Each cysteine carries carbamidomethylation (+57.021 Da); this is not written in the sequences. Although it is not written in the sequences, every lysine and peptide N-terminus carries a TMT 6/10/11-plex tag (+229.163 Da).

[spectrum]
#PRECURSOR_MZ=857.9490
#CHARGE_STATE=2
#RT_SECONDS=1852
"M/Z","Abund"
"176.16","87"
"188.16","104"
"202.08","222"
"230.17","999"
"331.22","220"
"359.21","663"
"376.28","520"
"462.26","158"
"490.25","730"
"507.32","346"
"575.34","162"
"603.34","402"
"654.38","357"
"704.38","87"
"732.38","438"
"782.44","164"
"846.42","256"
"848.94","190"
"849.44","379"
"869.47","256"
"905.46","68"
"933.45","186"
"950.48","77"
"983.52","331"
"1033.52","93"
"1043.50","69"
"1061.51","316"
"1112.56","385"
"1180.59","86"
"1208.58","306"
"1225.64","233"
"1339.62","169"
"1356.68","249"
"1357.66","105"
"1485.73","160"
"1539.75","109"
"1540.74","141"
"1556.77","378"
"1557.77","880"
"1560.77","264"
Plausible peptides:
- EMIENSQFMK (confidence 0.99)
Elemental formula: C69[13C]8H125N15[15N]2O22S2
Monoisotopic mass: 1713.8836 Da
Intensity explained: 78%
Cleavages seen: 9 of 9
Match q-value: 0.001
Protein match: Elongation factor P (efp, A0A1Z3W3X7)
Position in protein: 96-105
Observed mass: 1713.883 Da
Order not fixed by the main ion series: none
Ion assignments: 230.17 = tag ion | 331.22 = a1+ | 359.21 = b1+ | 376.28 = y1+ | 462.26 = a2+ | 490.25 = b2+ | 507.32 = y2+ | 575.34 = a3+ | 603.34 = b3+ | 654.38 = y3+ | 704.38 = a4+ | 732.38 = b4+ | 782.44 = y4+ | 846.42 = b5+ | 848.94 = precursor-H2O++ | 849.44 = precursor-NH3++ | 869.47 = y5+ | 905.46 = a6+ | 933.45 = b6+ | 983.52 = y6+ | 1033.52 = a7+ | 1043.50 = b7-H2O+ | 1061.51 = b7+ | 1112.56 = y7+ | 1180.59 = a8+ | 1208.58 = b8+ | 1225.64 = y8+ | 1339.62 = b9+ | 1356.68 = y9+

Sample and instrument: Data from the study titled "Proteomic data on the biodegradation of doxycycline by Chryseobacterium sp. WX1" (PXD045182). The sample is from Chryseobacterium sp. P567. Recorded for this sample: strain: WX1; material: cells; time: 24 h; medium: doxycycline degradation medium. The proteins had been digested by trypsin. Measured on Orbitrap Exploris 480 (HCD).